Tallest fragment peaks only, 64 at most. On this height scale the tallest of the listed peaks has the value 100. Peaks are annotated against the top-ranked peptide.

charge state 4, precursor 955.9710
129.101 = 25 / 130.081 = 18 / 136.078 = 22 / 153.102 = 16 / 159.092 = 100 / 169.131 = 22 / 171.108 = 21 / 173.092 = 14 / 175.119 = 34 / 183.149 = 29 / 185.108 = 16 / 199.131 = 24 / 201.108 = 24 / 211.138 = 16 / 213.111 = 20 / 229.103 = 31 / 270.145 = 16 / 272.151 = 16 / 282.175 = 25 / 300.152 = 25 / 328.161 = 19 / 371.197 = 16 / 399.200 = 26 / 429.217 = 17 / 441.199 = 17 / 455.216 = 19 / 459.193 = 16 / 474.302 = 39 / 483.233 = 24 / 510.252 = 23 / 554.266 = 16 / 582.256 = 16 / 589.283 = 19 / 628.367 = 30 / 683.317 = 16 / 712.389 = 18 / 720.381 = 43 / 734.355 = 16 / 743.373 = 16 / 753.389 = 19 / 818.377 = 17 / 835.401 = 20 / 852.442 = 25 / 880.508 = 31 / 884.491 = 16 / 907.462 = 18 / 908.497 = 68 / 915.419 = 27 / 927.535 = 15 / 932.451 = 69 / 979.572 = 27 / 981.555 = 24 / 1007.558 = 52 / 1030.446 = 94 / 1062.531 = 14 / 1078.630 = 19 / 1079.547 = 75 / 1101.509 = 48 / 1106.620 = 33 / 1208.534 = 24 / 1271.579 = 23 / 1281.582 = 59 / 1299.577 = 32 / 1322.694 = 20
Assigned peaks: [(932.451, "y8"), (908.497, "b10"), (1007.558, "b11"), (720.381, "y6"), (474.302, "y4"), (175.119, "y1"), (1106.620, "b12"), (915.419, "y8-NH3"), (979.572, "a11"), (136.078, "Imm-Y"), (1322.694, "b14"), (835.401, "y7"), (1078.630, "a12"), (818.377, "y7-NH3")]
Peptide: AAGGTRPTPVVVSESGASVYSASPIAAEEFPDMDVSLR
Assignment confidence: weak
Looks chimeric with: ASEELGRGDDAPTWVMAPMVATAYEAK (3+, m/z 956.12): y4 510.252, y8 852.442, b10 1030.446, b13 1299.577

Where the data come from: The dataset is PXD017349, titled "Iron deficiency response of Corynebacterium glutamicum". The material is from Corynebacterium glutamicum ATCC 13032. The study examines how the soil bacterium Corynebacterium glutamicum adjusts its proteome to iron limitation during growth in glucose minimal medium. Wild-type cells were grown with regular (36 µM) or low (1 µM) iron in biological triplicates, with technical replicates, and harvested in late exponential phase. They were analysed by shotgun nanoLC-MS/MS and SWATH-MS quantification. Protease used: trypsin. MS/MS acquired on TripleTOF 6600.